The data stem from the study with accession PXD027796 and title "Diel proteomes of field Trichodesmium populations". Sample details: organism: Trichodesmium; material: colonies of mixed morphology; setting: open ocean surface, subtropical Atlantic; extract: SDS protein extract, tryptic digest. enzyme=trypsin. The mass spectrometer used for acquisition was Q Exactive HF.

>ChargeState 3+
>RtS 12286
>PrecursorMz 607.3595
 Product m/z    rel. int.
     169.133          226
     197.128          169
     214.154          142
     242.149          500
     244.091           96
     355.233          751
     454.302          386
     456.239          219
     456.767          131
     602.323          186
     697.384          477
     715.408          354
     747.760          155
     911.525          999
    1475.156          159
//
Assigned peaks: y8 911.53, b3 355.23, b2 242.15, b6 697.38, b4 454.30, y6 715.41, int. VP-28 169.13, y5 602.32, int. VP 197.13, a2 214.15, int. QD 244.09
Candidate peptides:
* (cam)-IALVQDLVPVLEQVAR 40%
Measured neutral mass: 1819.057 Da